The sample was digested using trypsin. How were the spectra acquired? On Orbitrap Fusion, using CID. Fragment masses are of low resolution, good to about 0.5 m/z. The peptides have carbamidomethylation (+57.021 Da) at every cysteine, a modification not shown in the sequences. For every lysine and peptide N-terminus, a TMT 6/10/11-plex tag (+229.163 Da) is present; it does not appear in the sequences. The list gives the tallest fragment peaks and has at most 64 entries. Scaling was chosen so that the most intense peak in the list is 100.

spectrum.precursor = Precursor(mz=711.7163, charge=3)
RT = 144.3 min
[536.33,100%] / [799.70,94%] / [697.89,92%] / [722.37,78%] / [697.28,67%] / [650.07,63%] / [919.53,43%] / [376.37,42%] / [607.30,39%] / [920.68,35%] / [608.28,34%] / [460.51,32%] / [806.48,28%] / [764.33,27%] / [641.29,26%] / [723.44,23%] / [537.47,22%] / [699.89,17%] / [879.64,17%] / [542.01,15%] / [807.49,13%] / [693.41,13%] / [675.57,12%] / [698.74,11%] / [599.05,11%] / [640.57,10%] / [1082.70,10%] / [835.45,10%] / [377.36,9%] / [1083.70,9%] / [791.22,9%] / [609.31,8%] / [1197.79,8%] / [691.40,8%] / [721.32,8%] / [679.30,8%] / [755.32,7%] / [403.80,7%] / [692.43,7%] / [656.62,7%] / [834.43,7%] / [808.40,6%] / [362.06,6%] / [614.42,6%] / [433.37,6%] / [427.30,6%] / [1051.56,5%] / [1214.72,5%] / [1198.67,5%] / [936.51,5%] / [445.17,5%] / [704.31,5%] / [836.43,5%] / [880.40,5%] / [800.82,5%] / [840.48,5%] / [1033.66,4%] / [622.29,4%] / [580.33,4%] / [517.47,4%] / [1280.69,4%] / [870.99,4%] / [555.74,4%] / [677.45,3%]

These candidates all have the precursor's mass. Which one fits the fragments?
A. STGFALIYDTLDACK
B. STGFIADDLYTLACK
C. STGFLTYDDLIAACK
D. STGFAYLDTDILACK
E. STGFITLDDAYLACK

Candidate A: STGFALIYDTLDACK.

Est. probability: 99%
Assigned peaks:
376.37  y1
377.36  y1 iso1
460.51  b7^2+
536.33  y2
537.47  y2 iso1
542.01  b8^2+
599.05  y8-H2O^2+ or b9^2+
607.30  y3
622.29  b4
650.07  b10^2+
693.41  b5
704.31  y4-H2O
722.37  y4
723.44  y4 iso1
764.33  b12^2+
799.70  b13^2+
806.48  b6
807.49  b6 iso1
835.45  y5
836.43  y5 iso1
879.64  b14^2+
919.53  b7
936.51  y6
1051.56  y7
1082.70  b8
1197.79  b9
1198.67  b9 iso1
1214.72  y8
1280.69  b10-H2O